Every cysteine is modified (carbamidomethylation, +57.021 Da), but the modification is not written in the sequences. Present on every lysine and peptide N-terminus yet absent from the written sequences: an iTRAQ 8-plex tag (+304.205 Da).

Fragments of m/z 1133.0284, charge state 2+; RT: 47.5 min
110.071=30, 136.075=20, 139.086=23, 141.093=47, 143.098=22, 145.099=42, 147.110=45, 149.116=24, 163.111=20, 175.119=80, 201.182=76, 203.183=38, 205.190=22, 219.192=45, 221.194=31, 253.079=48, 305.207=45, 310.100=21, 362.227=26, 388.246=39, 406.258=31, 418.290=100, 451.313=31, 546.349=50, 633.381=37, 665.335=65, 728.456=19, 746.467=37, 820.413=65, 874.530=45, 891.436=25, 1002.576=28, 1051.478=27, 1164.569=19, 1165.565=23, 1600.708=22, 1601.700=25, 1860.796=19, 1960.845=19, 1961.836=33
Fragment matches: y1 +R = 175.119 | y7 = 820.413 | y8 +A = 891.436 | y9 +C = 1051.478 | y10 +L = 1164.569 | y13 +FCE = 1600.708 | b1 +T = 406.258 | b4 +SGD = 665.335 | y10 isotope = 1165.565 | y13 isotope = 1601.700
Match: TSGDFCELCAPGFVMNR
How sure: fairly confident
Also possible: none in contention
PTMs: only the fixed ones
Calculated monoisotopic mass: 2264.0331 Da
Precursor error: +4.0 ppm
Intensity explained: 26%
Backbone bonds with an ion: 7 of 16
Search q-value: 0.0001
From protein: Putative basement membrane-specific heparan sulfate proteoglycan core protein isoform X11 (C7M84_005268, A0A3R7SUV3)
Organism: Penaeus vannamei
Measured neutral mass: 2264.042 Da
Stretches of unproven order: S2-D4, F5-E7, P11-N16

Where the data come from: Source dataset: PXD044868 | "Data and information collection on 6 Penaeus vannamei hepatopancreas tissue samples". organism=Penaeus vannamei. Sample details: material: hepatopancreas; treatment: white spot syndrome virus infection; time: 12 h post infection. Proteins were subjected to digestion with trypsin. Source instrument: Q Exactive HF.